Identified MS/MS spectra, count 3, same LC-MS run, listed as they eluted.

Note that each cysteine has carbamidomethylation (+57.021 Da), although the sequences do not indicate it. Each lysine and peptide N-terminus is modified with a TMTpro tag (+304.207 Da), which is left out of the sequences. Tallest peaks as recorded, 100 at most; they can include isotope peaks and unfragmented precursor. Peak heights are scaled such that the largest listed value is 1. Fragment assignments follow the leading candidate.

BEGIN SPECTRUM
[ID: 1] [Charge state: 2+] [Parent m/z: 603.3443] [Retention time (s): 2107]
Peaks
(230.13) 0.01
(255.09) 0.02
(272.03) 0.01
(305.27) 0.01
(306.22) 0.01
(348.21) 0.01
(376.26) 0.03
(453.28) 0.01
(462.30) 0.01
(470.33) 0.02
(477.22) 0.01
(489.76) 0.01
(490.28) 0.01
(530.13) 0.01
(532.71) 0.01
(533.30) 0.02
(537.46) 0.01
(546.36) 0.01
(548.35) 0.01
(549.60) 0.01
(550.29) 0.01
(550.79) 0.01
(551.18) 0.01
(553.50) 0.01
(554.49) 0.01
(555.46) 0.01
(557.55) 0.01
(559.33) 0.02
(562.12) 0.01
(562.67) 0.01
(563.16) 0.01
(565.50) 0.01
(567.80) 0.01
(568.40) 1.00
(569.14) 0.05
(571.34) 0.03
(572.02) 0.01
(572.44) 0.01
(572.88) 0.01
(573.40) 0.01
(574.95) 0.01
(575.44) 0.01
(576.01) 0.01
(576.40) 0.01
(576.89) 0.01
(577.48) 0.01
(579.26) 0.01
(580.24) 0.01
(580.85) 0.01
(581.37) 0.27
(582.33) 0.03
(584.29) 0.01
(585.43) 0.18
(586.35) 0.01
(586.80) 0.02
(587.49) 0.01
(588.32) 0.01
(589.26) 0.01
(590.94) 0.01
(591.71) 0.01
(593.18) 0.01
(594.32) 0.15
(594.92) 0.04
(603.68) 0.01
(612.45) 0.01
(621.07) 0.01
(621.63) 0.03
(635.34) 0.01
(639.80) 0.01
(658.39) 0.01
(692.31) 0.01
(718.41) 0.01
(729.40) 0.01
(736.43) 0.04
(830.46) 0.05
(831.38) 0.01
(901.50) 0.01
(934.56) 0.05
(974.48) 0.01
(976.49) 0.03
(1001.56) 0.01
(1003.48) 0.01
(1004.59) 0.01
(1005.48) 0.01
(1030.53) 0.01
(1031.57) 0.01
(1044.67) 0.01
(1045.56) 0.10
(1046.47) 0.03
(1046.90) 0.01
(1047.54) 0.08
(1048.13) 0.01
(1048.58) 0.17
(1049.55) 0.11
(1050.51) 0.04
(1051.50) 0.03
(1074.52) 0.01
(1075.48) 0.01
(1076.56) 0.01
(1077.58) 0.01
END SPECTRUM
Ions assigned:
- 376.26: b1
- 571.34: y5
- 594.32: precursor-H2O++
- 736.43: b5
- 830.46: y8
- 831.38: y8 iso1
- 934.56: b7
Ranking: {"ATASTPTPR": "very likely"}
Formula: C45[13C]7H89N13[15N]2O17
Precursor neutral mass: 1204.674 Da

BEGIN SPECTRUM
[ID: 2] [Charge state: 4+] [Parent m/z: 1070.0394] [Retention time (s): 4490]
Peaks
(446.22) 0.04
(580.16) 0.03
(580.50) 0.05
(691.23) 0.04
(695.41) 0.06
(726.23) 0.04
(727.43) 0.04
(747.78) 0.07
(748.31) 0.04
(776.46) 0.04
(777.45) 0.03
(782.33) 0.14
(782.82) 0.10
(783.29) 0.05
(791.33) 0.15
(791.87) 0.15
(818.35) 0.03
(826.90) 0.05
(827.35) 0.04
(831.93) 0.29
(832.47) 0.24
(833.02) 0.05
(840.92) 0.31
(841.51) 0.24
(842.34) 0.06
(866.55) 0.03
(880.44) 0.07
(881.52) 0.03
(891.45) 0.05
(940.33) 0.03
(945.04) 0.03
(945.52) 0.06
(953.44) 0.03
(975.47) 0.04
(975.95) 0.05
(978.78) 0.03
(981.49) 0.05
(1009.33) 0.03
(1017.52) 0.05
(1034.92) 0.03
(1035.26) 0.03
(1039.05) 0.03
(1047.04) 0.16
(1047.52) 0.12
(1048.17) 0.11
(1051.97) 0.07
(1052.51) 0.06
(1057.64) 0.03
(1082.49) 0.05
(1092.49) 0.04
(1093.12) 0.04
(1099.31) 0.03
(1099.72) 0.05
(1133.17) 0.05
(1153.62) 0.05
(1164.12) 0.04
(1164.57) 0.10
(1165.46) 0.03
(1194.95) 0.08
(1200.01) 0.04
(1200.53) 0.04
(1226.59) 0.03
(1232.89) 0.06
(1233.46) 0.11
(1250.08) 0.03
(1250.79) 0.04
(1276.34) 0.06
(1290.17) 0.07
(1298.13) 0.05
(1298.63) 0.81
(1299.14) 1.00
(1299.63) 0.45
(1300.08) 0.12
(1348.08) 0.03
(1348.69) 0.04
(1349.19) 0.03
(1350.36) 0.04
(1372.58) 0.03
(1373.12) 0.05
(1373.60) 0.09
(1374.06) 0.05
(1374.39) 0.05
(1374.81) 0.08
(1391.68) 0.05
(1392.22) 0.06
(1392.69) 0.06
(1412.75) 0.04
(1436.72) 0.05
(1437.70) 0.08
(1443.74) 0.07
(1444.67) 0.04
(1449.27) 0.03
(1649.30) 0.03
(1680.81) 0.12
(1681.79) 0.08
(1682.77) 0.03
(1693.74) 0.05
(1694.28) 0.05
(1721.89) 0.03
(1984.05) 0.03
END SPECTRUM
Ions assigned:
- 580.50: y2
- 695.41: y3
- 776.46: b4
- 782.33: b12-H2O++
- 791.87: b12++
- 831.93: b13-H2O++
- 840.92: b13++
- 880.44: y5
- 881.52: y5 iso1
- 891.45: b5
- 981.49: y6
- 1047.04: y16++
- 1092.49: b18++
- 1164.12: y18++
- 1164.57: b8
- 1165.46: b8 iso1
- 1194.95: b31+++
- 1233.46: b21++
- 1299.14: y21++
- 1391.68: y23++
- 1443.74: y10
- 1444.67: y10 iso1
- 1680.81: b13
- 1681.79: b13 iso1
Ranking: {"RSLDDSGEGCLSVPTAYAPLARPDYAEVTGQDEK isolated at M+1": "near certain"}
Formula: C171[13C]14H293N45[15N]4O64S
Precursor neutral mass: 4276.128 Da (M+1 peak)

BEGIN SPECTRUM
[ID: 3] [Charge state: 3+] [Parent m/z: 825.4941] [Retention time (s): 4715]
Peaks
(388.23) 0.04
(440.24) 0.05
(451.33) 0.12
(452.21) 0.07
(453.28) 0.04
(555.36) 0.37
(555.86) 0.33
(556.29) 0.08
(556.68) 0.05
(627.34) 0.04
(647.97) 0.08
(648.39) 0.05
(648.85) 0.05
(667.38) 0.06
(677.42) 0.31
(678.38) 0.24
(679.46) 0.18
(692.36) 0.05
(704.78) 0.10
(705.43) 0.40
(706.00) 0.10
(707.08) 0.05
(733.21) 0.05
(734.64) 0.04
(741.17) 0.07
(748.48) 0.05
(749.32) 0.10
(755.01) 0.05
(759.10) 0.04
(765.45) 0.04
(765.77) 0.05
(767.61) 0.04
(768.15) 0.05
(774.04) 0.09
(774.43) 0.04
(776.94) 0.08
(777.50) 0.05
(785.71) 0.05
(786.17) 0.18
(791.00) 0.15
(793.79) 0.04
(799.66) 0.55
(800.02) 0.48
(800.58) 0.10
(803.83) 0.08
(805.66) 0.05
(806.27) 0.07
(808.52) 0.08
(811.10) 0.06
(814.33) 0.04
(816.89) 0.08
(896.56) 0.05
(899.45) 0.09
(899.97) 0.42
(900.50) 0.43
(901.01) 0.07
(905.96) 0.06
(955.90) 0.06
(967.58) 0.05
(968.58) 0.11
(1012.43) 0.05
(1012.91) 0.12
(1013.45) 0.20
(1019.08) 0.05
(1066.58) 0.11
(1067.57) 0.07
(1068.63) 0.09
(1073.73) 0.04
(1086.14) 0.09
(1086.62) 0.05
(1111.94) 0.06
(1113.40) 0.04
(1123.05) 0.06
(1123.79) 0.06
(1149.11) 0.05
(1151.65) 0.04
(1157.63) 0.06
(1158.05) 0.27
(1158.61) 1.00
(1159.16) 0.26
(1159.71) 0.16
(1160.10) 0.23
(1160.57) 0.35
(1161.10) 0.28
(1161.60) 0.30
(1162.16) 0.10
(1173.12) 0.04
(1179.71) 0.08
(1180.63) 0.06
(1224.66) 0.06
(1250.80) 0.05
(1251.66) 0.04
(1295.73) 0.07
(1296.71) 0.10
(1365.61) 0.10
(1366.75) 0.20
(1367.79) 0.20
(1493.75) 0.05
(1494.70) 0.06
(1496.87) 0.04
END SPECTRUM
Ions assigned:
- 451.33: y1
- 555.36: y4++
- 677.42: y3
- 705.43: y7++
- 749.32: b4-H2O
- 767.61: b4
- 896.56: b5
- 899.97: b11++
- 967.58: b6
- 1012.91: b13++
- 1066.58: b7
- 1067.57: b7 iso1
- 1179.71: b8
- 1180.63: b8 iso1
- 1224.66: y5
- 1250.80: b9
- 1251.66: b9 iso1
- 1295.73: y6
- 1365.61: b10
Ranking: {"FLTTEAVIADKPEK": "very likely"}
Formula: C95[13C]21H191N19[15N]6O32
Precursor neutral mass: 2473.460 Da

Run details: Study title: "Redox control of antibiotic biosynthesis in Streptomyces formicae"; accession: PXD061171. The sample derives from Streptomyces formicae. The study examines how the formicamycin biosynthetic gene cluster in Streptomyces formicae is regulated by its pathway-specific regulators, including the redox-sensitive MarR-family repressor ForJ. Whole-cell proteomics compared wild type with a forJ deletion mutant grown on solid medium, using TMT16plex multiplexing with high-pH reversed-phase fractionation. Sample details: material: whole-cell biomass; medium: SFM agar; time: 5 days growth. Proteins were subjected to digestion with trypsin. Instrument: Orbitrap Eclipse, CID. Expect fragment mass errors of up to 0.5 m/z.